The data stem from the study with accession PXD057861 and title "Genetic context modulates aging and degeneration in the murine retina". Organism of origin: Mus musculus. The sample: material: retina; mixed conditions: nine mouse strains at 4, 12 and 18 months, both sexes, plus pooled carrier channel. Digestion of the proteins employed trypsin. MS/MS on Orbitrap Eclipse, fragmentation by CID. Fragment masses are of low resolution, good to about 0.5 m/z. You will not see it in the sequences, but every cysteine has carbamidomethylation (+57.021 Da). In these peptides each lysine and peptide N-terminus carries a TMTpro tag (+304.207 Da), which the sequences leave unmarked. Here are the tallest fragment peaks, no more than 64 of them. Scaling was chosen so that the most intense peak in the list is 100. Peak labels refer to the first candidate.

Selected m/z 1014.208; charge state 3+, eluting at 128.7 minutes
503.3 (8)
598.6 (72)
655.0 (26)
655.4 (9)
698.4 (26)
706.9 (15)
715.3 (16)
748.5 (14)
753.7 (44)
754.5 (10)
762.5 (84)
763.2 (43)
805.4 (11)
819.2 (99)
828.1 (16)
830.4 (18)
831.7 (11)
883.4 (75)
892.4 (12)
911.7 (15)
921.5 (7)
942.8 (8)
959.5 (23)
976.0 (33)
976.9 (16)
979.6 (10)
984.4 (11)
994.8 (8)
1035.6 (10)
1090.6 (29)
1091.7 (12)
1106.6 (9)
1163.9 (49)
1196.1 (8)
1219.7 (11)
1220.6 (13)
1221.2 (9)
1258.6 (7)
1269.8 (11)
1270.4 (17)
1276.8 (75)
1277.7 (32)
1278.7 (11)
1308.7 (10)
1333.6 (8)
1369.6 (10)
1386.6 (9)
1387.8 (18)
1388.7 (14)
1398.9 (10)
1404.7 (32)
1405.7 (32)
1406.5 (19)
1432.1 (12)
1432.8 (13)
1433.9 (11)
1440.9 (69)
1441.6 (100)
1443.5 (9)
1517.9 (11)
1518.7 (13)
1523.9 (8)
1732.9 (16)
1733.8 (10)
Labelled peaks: 503.3 -> y4, 598.6 -> b5^2, 655.0 -> b6^2, 698.4 -> y6-17 or b7^2, 715.3 -> y6, 762.5 -> b8^2, 819.2 -> b9^2, 830.4 -> y7, 883.4 -> b10^2, 911.7 -> b11^2, 959.5 -> y8, 976.0 -> b12^2, 979.6 -> b3, 1090.6 -> y9, 1091.7 -> y9+i, 1163.9 -> b15^2, 1219.7 -> y10, 1220.6 -> b16^2, 1258.6 -> y11-18, 1269.8 -> b17^2, 1276.8 -> y11, 1277.7 -> y11+i, 1308.7 -> b6, 1333.6 -> b18^2, 1404.7 -> y12, 1405.7 -> y12+i, 1517.9 -> y13, 1523.9 -> b8, 1732.9 -> y15, 1733.8 -> y15+i
Proposed peptide: KLETDISQIQGEMEDIVQEAR [very high, 99%]
Formula: C117[13C]14H220N30[15N]4O45S | Intensity explained: 59% | Bond coverage: 14 of 20 | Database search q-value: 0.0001